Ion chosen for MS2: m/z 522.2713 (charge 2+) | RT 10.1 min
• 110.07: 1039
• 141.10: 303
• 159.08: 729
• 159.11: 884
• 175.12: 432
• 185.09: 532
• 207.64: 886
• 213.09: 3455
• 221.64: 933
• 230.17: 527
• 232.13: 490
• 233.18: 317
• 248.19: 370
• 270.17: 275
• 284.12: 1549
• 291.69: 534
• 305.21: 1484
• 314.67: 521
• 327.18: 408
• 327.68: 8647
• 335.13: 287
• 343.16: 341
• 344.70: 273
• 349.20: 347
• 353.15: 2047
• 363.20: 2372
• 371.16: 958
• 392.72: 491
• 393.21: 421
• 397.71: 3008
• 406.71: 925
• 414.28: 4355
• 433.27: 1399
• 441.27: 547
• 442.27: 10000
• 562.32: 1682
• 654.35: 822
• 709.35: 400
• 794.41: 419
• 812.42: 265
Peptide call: (+304.21)-HPDASVN
Probability correct: 95%
Mods: a TMTpro tag on the N-terminus | Monoisotopic mass: 1042.5368 Da | Precursor error: -8.4 ppm | Intensity explained: 58% | Bonds covered: 4 of 6 | Residues whose order the peaks leave open: P2-D3, V6-N7
Fragment matches:
- 110.07: Imm-H
- 159.08: internal AS
- 185.09: internal PD-CO
- 213.09: internal PD
- 232.13: y2
- 284.12: internal PDA
- 305.21: cleaved tag
- 363.20: b4^2+
- 371.16: internal PDAS
- 397.71: b5-H2O^2+
- 406.71: b5^2+
- 414.28: a1
- 442.27: b1
- 654.35: b3
- 794.41: b5-H2O
- 812.42: b5

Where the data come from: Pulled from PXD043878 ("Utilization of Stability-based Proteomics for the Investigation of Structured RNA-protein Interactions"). Taxon: Homo sapiens. The proteins underwent trypsin digestion. Fragment spectra were generated by HCD and measured on Orbitrap Exploris 480.